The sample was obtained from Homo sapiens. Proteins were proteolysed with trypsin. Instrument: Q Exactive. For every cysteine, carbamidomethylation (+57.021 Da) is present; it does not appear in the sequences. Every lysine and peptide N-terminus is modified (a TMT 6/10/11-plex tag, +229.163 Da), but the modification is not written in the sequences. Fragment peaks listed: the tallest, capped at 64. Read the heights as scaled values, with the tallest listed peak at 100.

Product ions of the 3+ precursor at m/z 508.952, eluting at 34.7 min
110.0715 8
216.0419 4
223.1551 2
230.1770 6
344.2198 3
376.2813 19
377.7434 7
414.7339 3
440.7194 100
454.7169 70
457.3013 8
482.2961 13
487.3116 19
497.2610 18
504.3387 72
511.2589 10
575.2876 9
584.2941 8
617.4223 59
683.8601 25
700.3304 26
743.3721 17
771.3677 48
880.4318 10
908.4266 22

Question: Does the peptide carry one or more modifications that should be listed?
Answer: Yes, as follows: phosphorylation on Y3.

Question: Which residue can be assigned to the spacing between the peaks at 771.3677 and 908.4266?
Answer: Observed difference: 137.0589. Matching residue: histidine (H). Residue mass: 137.0589.

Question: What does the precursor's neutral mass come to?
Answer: In daltons, 1523.834, from (m/z − 1.00728) × 3.

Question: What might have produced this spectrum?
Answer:
  NLY[+79.9663]AHIQK	0.99

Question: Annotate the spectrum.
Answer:
504.3387,y2
454.7169,b5²⁺
617.4223,y3
771.3677,b4
700.3304,b3
908.4266,b5
376.2813,y1
487.3116,y2-NH3
743.3721,a4
511.2589,b6²⁺
880.4318,a5
575.2876,b7²⁺
457.3013,b2
110.0715,immonium H
377.7434,y4²⁺
216.0419,immonium Y(ph)
344.2198,b1

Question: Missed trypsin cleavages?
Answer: No missed cleavages.

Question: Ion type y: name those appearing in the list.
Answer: y1, y2, y3 and y4.

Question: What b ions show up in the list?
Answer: b1, b2, b3, b4, b5, b6 and b7.

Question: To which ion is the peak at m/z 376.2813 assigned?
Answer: At m/z 376.2813 the ion is y1, which denotes the last residue (K), charge 1+.